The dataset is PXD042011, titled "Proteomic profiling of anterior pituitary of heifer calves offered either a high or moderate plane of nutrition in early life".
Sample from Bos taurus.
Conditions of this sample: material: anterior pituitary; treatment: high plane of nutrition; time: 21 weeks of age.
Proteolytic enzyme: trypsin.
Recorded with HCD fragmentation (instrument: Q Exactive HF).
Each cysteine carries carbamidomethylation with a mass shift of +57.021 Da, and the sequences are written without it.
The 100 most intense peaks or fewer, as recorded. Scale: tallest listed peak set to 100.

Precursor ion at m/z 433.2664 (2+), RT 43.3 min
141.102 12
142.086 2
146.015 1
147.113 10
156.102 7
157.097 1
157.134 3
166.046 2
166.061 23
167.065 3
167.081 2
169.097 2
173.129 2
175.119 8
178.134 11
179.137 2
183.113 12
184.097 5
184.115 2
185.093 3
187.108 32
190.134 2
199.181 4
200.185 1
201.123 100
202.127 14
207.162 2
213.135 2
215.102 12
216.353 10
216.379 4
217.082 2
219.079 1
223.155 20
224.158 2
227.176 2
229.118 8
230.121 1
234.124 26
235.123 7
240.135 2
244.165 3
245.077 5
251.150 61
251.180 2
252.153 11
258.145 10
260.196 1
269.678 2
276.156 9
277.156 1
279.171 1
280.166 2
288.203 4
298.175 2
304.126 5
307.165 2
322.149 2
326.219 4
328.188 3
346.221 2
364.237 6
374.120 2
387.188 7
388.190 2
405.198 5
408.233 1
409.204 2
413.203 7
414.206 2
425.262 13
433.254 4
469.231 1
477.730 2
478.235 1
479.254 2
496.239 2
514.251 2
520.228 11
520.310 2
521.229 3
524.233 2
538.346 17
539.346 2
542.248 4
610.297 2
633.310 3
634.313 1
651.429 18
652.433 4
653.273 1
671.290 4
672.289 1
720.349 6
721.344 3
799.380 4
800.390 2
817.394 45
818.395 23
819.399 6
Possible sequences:
* DVLLHLR	almost certain
Modified residues: none | Theoretical neutral mass: 864.5181 Da | Mass error: +0.1 ppm | Matched intensity: 17% | Species: Bos taurus | Neutral mass: 864.518 Da | Stretches of unproven order: D1-V2
Fragment annotation: y1 = 175.119, y2 = 288.203, y3 = 425.262, y4 = 538.346, y4^2 = 269.678, y5 = 651.429, y5^2 = 326.219, b2 = 215.102, b3 = 328.188, y3-NH3 = 408.233, a2 = 187.108, y4 M+1 = 539.346, y5 M+1 = 652.433